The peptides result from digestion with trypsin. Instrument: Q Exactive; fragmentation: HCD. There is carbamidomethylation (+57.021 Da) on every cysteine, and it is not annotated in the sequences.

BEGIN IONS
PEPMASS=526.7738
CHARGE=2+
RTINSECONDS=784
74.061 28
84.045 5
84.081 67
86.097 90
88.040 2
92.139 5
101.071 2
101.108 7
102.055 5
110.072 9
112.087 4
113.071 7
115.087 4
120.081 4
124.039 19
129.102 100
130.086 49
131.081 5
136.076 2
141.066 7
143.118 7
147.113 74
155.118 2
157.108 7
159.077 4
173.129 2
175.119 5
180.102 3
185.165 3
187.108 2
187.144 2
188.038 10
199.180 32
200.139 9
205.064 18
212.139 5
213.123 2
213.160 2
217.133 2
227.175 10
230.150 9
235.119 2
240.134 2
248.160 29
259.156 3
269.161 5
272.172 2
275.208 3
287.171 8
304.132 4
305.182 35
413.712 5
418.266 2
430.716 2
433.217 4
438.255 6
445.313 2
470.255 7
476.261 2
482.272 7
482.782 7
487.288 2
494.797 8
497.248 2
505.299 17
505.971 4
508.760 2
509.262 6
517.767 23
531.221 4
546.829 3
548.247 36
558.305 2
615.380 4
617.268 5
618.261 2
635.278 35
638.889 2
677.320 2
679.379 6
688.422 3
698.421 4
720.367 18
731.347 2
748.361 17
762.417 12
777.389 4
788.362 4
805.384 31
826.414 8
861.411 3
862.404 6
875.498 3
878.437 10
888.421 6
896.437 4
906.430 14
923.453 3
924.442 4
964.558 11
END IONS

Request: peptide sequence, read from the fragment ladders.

Precursor record: m/z 526.7738 | charge 2+ | neutral mass 1051.533 Da.

The y ions, taken from the C-terminus, build up from water plus a proton (19.018):
y1 147.113: +128.095 = K
y2 248.160: +101.047 = T
y3 305.182: +57.022 = G
y4 418.266: +113.084 = L/I
y5 505.299: +87.033 = S
y? 896.437: +391.138 = a gap that this step does not resolve
The whole peptide (MH+) lies 156.10 above the last y ion, matching R

b ions: N-terminus first, starting mass one proton (1.007):
b? 433.217: +432.210 = a gap that this step does not resolve
b? 548.247: +115.030 = D
b? 635.278: +87.031 = S
b? 748.361: +113.083 = L/I
b? 805.384: +57.023 = G
b? 906.430: +101.046 = T
Last b ion to whole peptide (MH+, less water): 128.10 = K

b 433.217 plus y 896.437 differs from the neutral mass plus two protons by 276.11 = a mass that would fit E + F

What the steps support is R[276.11 Da]DSLGTK; they leave the rest open. Read L as L or I.

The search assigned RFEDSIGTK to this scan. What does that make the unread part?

276.11 Da is FE, whose residues add up to 276.111.
Calculated mass 1051.530 Da; observed 1051.533 Da.

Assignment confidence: 99%
Peak labels:
mz,ion
147.11,y1 +K
248.16,y2 +T
305.18,y3 +G
418.27,y4 +I
505.30,y5 +S
896.44,y8 +FED
433.22,b3 +RFE
548.25,b4 +D
635.28,b5 +S
748.36,b6 +I
805.38,b7 +G
906.43,b8 +T
129.10,y1-H2O
130.09,y1-NH3
230.15,y2-H2O
287.17,y3-H2O
487.29,y5-H2O
531.22,b4-NH3
617.27,b5-H2O
788.36,b7-NH3
888.42,b8-H2O
720.37,a6
777.39,a7
878.44,a8
517.77,prec-H2O²⁺
131.08,GT-CO internal
141.07,GT-H2O internal
159.08,GT internal
74.06,immonium T
84.05,immonium E-H2O
84.08,immonium K-NH3
86.10,immonium L/I
88.04,immonium D
101.11,immonium K
102.06,immonium E
112.09,immonium R-NH3
120.08,immonium F